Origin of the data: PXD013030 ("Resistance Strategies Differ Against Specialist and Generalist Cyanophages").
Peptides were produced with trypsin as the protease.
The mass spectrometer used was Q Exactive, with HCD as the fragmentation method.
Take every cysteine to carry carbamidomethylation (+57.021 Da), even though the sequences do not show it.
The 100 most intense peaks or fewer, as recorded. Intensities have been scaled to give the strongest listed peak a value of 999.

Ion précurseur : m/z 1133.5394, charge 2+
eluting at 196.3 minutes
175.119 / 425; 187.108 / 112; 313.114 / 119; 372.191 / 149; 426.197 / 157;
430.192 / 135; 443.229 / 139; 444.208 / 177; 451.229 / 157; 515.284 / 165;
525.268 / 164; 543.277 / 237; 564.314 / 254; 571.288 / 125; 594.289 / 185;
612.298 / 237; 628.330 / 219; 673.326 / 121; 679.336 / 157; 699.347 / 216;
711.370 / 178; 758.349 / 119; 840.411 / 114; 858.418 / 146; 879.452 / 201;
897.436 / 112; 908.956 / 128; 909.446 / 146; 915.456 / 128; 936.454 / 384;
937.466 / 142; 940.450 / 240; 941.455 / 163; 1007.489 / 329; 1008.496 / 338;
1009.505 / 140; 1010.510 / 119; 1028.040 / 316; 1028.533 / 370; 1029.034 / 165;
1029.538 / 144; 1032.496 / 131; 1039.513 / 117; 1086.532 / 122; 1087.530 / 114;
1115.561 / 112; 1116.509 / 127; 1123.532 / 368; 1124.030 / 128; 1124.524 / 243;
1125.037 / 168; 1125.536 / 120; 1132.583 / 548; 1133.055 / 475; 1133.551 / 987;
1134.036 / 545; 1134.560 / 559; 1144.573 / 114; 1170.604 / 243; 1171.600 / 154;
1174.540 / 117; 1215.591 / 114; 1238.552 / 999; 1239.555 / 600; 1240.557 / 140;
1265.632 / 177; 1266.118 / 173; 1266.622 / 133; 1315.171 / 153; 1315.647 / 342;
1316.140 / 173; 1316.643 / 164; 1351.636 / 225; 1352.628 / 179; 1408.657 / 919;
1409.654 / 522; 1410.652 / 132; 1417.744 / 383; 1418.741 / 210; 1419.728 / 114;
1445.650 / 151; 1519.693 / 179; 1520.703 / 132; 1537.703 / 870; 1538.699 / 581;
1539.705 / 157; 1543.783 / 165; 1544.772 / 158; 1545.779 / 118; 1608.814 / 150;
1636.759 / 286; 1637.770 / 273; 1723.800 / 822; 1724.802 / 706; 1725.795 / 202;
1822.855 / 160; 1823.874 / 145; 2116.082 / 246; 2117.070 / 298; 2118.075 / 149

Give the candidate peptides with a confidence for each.
LGGSEVSVEGLN[Deamidated]DESLDLFER
Match confidence: 99%

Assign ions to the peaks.
175.119,y1+ +R
451.229,y3+ +FE
564.314,y4+ +L
679.336,y5+ +D
879.452,y7+ +SL
1008.496,y8+ +E
1123.532,y9+ +D
1238.552,y10+ +N[Deamidated]
1351.636,y11+ +L
1408.657,y12+ +G
1537.703,y13+ +E
1636.759,y14+ +V
1723.800,y15+ +S
1822.855,y16+ +V
444.208,b5+
543.277,b6+ +V
858.418,b9+ +SVE
1519.693,y13-H2O+
426.197,b5-H2O+
525.268,b6-H2O+
612.298,b7-H2O+
711.370,b8-H2O+
840.411,b9-H2O+
897.436,b10-H2O+
515.284,a6+
187.108,int. VS
1009.505,y8+ isotope
1010.510,y8+ 2nd isotope
1239.555,y10+ isotope
1240.557,y10+ 2nd isotope
1352.628,y11+ isotope
1409.654,y12+ isotope
1410.652,y12+ 2nd isotope
1520.703,y13-H2O+ isotope
1538.699,y13+ isotope
1539.705,y13+ 2nd isotope
1637.770,y14+ isotope
1724.802,y15+ isotope
1725.795,y15+ 2nd isotope
1823.874,y16+ isotope